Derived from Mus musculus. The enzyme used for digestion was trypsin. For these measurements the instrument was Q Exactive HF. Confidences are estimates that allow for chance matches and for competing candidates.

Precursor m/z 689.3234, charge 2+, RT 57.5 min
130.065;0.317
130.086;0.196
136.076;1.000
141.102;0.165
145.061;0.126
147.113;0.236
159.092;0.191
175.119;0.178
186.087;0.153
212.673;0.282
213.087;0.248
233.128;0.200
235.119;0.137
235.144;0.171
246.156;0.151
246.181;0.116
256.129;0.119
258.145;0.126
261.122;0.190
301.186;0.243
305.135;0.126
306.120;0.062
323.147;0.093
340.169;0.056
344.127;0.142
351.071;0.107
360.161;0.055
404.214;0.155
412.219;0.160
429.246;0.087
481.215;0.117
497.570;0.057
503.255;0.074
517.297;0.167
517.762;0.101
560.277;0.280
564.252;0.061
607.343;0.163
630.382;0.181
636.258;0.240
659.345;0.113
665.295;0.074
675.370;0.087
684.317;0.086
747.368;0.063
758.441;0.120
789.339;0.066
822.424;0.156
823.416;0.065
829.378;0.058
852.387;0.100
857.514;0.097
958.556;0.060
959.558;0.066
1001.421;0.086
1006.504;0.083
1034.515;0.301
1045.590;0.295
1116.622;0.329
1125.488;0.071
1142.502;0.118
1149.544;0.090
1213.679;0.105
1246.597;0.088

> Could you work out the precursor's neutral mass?
1376.632 Da, i.e. (m/z − 1.00728) × 2.

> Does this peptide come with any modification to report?
Modifications to report: none.

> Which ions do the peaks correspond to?
147.11,y1 +K
246.18,y2 +V
675.37,y6
1034.52,y9 +PDF
517.76,y9++
1149.54,y10 +D
1246.60,y11 +P
344.13,b3 +MPD
130.09,y1-NH3

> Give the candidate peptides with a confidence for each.
MPDPDFTVNDVK
Match probability: 0.99

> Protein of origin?
Lysine-specific demethylase 2A (Kdm2a, P59997), residues 88 to 99.